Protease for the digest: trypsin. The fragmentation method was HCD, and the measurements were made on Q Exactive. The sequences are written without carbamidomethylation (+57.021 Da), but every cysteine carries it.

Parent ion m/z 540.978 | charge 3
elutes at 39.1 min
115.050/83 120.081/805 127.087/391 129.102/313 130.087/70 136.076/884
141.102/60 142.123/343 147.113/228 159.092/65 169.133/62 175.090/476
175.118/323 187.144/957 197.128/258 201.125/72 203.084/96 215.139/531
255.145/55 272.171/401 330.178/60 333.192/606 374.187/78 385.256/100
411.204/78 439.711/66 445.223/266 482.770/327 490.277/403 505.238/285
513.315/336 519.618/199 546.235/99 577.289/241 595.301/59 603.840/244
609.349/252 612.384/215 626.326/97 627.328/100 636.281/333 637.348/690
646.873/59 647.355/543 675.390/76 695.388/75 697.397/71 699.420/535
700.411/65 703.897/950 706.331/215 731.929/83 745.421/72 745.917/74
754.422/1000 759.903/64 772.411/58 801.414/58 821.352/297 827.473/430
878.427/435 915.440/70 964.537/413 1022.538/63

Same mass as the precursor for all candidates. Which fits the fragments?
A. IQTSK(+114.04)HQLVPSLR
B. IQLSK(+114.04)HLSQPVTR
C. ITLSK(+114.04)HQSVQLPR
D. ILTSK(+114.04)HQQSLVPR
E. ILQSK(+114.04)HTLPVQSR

Option C. Matched b and y ions stand at 2 for A, 2 for B, 14 for C, 10 for D and 3 for E.

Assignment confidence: 99%
Annotation:
y1: 175.12
y2: 272.17
y3: 385.26
y4: 513.32
y5: 612.38
y6: 699.42
y7: 827.47
y8: 964.54
y8 2+: 482.77
y9 2+: 603.84
y10 2+: 647.36
y11 2+: 703.90
y12 2+: 754.42
b2: 215.14
y2-NH3: 255.15
y11-NH3 2+: 695.39
y12-H2O 2+: 745.42
b2-H2O: 197.13
a2: 187.14
internal LS: 201.13
internal SK(+114.04): 330.18
y12-H2O 2+ 13C: 745.92